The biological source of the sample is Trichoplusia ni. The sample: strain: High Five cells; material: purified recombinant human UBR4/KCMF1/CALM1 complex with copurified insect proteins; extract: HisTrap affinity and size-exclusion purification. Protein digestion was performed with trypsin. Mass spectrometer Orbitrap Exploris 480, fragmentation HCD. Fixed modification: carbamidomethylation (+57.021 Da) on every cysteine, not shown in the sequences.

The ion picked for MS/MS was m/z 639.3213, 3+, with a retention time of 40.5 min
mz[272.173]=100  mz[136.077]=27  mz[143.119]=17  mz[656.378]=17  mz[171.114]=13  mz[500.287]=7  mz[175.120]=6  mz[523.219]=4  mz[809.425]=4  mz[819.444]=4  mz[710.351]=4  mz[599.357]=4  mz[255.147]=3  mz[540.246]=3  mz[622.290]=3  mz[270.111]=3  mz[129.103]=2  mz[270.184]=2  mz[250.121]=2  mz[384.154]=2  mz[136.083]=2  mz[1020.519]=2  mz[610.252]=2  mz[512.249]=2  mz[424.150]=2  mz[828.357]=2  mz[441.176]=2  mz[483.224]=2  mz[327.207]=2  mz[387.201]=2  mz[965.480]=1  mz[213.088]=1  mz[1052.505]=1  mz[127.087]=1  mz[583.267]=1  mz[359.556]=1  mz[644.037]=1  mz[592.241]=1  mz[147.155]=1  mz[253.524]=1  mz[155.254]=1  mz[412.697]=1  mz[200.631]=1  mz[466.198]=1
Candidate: AVVGPDGNVSSNYGVIDPR 0.99
Modified residues: none; Molecular formula: C82H130N24O29; Monoisotopic mass: 1914.9436 Da; Error: -0.8 ppm; Explained intensity: 84%; Backbone bonds with an ion: 13 of 18; Protein: Protein 4.1 homolog isoform X1 (LOC113494423, A0A7E5VJS5); Protein positions: 799-817; Taxon: Trichoplusia ni
Identified fragments: {"136.077": "immonium Y", "143.119": "a2", "171.114": "b2", "175.120": "y1", "213.088": "int PD", "255.147": "y2-NH3", "270.111": "int GPD", "270.184": "b3", "272.173": "y2", "327.207": "b4", "384.154": "int PDGN", "387.201": "y3", "483.224": "int PDGNV", "500.287": "y4", "599.357": "y5", "656.378": "y6", "710.351": "b8", "809.425": "b9", "819.444": "y7", "965.480": "b11-H2O", "1020.519": "y9"}